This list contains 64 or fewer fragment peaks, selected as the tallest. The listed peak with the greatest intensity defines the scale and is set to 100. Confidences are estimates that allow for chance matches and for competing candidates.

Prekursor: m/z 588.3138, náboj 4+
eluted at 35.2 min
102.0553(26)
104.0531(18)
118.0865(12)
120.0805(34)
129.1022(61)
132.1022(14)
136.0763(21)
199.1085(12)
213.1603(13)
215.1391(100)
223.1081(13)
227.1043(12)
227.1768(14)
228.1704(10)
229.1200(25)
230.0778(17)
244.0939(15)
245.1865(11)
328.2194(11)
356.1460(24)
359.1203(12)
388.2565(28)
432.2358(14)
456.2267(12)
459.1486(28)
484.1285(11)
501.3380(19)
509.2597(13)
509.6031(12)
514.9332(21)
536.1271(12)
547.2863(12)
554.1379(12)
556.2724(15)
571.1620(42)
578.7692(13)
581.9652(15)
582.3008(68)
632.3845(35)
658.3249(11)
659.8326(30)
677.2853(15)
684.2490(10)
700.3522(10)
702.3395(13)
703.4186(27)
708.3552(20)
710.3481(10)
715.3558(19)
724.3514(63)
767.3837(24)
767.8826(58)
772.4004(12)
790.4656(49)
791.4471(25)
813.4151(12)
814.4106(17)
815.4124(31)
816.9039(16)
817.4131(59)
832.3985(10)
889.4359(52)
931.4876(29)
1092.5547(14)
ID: VKIDDKEYTPEEISAMILQK, probability 0.90
Calculated monoisotopic mass: 2349.2138 Da | Bonds covered: 8 of 19 | Observed mass: 2349.226 Da | Order not fixed by the main ion series: V1-K2, I3-T9, P10-E11, I13-S14, L18-K20
Marked peaks: 388.2565: y3, 501.3380: y4, 632.3845: y5, 703.4186: y6, 708.3552: y18 3+, 228.1704: b2, 1092.5547: b9, 659.8326: b11 2+, 724.3514: b12 2+, 129.1022: y1-H2O, 817.4131: y14-H2O 2+, 715.3558: b12-H2O 2+, 815.4124: b14-H2O 2+, 356.1460: int PEE, 102.0553: E immonium, 104.0531: M immonium, 136.0763: Y immonium

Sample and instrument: The sample: organism: Desulfofundulus kuznetsovii; strain: TPOSR; material: cells; genotype: wild type; treatment: electron donor: lactate (control); dose: 20 mM; time: mid-exponential phase; setting: 55 °C. Enzyme: trypsin. The instrument in this experiment was Orbitrap Exploris 480; ions were fragmented by HCD.